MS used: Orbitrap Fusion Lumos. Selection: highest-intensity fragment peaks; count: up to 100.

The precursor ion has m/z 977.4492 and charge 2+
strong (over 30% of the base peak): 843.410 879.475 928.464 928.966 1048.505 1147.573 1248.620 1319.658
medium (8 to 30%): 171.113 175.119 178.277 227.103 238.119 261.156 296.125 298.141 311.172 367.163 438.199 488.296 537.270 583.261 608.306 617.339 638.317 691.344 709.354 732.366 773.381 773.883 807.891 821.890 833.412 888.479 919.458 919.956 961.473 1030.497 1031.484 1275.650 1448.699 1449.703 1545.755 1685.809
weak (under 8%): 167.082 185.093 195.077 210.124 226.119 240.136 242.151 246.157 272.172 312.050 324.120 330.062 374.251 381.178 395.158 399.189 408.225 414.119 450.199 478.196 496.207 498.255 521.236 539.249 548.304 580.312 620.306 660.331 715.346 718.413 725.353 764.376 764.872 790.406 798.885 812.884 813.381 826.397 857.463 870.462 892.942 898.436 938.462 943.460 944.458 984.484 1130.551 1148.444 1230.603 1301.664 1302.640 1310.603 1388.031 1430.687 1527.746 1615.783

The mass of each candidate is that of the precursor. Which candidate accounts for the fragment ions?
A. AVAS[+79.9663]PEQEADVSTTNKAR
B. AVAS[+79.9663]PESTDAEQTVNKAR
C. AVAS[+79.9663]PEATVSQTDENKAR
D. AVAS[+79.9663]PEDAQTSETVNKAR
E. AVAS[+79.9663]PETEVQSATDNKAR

Chosen: C (AVAS[+79.9663]PEATVSQTDENKAR).

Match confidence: 99%
Ion assignments:
175.119	y1+
246.157	y2+
374.251	y3+
488.296	y4+
617.339	y5+
732.366	y6+
833.412	y7+
961.473	y8+
1048.505	y9+
1147.573	y10+
1248.620	y11+
1319.658	y12+
660.331	y12++
1448.699	y13+
1545.755	y14+
773.381	y14++
171.113	b2+
242.151	b3+
715.346	y6-NH3+
943.460	y8-H2O+
1030.497	y9-H2O+
1031.484	y9-NH3+
1130.551	y10-NH3+
1230.603	y11-H2O+
1302.640	y12-NH3+
1430.687	y13-H2O+
1527.746	y14-H2O+
764.376	y14-H2O++
764.872	y14-NH3++
807.891	y15-H3PO4++
1685.809	y16-H3PO4+
843.410	y16-H3PO4++
892.942	y17-H3PO4++
311.172	b4-H3PO4+
408.225	b5-H3PO4+
537.270	b6-H3PO4+
608.306	b7-H3PO4+
709.354	b8-H3PO4+
928.464	parent-H3PO4++
227.103	internal-PE
298.141	internal-PEA
399.189	internal-PEAT
498.255	internal-PEATV
773.883	y14++ isotope
928.966	parent-H3PO4++ isotope
1449.703	y13+ isotope